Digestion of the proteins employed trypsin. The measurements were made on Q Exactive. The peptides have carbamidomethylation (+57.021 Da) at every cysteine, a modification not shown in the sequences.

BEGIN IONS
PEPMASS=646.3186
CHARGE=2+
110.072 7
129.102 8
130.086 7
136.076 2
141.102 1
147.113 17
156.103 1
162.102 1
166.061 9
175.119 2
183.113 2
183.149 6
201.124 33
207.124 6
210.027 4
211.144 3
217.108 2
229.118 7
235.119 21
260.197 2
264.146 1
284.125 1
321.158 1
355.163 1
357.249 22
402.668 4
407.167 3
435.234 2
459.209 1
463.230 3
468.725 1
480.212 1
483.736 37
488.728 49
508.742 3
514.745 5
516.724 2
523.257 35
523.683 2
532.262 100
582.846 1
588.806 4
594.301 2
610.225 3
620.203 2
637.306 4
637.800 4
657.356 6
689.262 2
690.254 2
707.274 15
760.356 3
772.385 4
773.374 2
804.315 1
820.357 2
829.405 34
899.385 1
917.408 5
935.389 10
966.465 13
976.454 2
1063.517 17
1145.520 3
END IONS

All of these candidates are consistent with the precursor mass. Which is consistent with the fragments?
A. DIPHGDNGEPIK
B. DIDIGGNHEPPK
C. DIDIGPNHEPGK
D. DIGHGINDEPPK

DIPHGDNGEPIK, labeled A.

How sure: 0.99
Labelled peaks: y1 147.113, y2 260.197, y3 357.249, y6 657.356, y7 772.385, y8 829.405, y9 966.465, y9++ 483.736, y10 1063.517, y10++ 532.262, y11++ 588.806, b2 229.118, b4 463.230, b9 935.389, b10++ 516.724, b11 1145.520, y1-H2O 129.102, y1-NH3 130.086, y10-H2O++ 523.257, a2 201.124, a4 435.234, precursor-H2O++ 637.306, precursor-NH3++ 637.800, int IP-CO 183.149, int PH-CO 207.124, int IP 211.144, int PH 235.119, int GEP 284.125, int PHGD 407.167, immonium H 110.072